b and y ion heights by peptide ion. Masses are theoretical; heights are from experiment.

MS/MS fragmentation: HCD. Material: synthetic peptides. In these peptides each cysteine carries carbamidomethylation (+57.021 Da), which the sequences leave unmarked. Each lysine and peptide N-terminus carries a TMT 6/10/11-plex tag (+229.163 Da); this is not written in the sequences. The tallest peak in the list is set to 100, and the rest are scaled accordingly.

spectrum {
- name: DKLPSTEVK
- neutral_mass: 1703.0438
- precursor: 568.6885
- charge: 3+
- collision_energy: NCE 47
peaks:
345.197 (100) <b1>; 351.731 (57) <b2^2>; 376.276 (95) <y1>; 408.273 (33) <b3^2>; 456.800 (9) <b4^2>; 475.344 (53) <y2>; 500.316 (17) <b5^2>; 550.839 (14) <b6^2>; 604.387 (20) <y3>; 615.361 (16) <b7^2>;
680.434 (5) <y8^2>; 702.455 (26) <b2>; 705.434 (17) <y4>; 792.466 (17) <y5>; 815.539 (11) <b3>; 889.519 (42) <y6>; 1002.603 (5) <y7>
}

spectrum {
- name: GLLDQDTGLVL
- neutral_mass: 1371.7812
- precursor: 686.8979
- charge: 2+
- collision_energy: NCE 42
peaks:
132.102 (3) <y1>; 231.170 (22) <y2>; 287.192 (10) <b1>; 344.254 (11) <y3>; 400.276 (45) <b2>; 401.276 (5) <y4>; 513.360 (71) <b3>; 628.387 (100) <b4>; 756.445 (24) <b5>; 871.472 (42) <b6>;
972.520 (16) <b7>; 973.520 (5) <y9>; 1029.541 (66) <b8>; 1142.625 (5) <b9>
}

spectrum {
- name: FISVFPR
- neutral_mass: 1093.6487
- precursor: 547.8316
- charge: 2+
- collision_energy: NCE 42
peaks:
175.119 (37) <y1>; 272.172 (37) <y2>; 303.174 (1) <y5^2>; 377.239 (51) <b1>; 419.240 (12) <y3>; 490.323 (38) <b2>; 518.309 (7) <y4>; 577.355 (100) <b3>; 605.341 (20) <y5>; 676.423 (50) <b4>;
718.425 (18) <y6>; 823.492 (14) <b5>
}

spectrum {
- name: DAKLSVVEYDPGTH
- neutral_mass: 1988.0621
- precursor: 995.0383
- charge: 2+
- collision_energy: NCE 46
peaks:
156.077 (100) <y1>; 257.124 (13) <y2>; 314.146 (10) <y3>; 345.197 (19) <b1>; 411.199 (20) <y4>; 416.234 (6) <b2>; 586.376 (6) <b7^2>; 650.897 (4) <b8^2>; 773.492 (14) <b3>; 789.943 (2) <b10^2>;
886.576 (6) <b4>; 973.608 (9) <b5>; 1072.677 (3) <b6>; 1171.745 (3) <b7>; 1578.878 (2) <b10>
}

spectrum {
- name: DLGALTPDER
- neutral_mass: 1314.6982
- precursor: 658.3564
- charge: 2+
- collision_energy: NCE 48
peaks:
175.119 (73) <y1>; 304.162 (100) <y2>; 345.197 (54) <b1>; 458.281 (9) <b2>; 515.303 (30) <b3>; 516.241 (3) <y4>; 586.340 (29) <b4>; 699.424 (6) <b5>; 800.472 (1) <b6>; 971.516 (2) <y9>
}